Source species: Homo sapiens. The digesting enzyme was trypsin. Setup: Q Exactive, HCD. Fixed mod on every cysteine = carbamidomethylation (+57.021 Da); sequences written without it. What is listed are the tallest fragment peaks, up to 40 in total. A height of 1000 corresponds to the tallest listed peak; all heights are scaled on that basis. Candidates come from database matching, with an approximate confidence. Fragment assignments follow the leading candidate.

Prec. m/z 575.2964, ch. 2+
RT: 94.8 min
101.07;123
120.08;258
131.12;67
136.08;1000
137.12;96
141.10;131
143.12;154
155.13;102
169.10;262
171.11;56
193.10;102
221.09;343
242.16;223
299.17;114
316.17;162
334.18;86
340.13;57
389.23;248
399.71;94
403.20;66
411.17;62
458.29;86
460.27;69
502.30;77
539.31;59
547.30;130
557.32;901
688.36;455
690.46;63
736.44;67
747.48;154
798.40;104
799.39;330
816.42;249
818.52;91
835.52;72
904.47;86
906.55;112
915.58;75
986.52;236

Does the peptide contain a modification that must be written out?
Yes, this peptide carries a heavy SILAC label on K10.

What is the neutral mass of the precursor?
1148.578 Da, from (m/z − 1.00728) × 2.

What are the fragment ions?
y1 +K(+8.01) at 155.13 | y2 +S at 242.16 | y3 +F at 389.23 | y4 +A at 460.27 | y5 +P at 557.32 | y6 +M at 688.36 | y7 +Q at 816.42 | y9 +GI at 986.52 | b2 +YG at 221.09 | b3 +I at 334.18 | y1-H2O at 137.12 | y5-H2O at 539.31 | y7-H2O at 798.40 | y7-NH3 at 799.39 | y7-H2O++ at 399.71 | b3-H2O at 316.17 | a2 at 193.10 | int(PA-CO) at 141.10 | int(GI-CO) at 143.12 | int(PA) at 169.10 | int(GI) at 171.11 | int(GIQ) at 299.17 | int(PAFS) at 403.20 | imm(Q) at 101.07 | imm(F) at 120.08 | imm(Y) at 136.08

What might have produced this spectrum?
  YGIQMPAFSK(+8.01) (confident)

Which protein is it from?
Ras GTPase-activating-like protein IQGAP1 (IQGAP1, P46940), residues 192 to 201.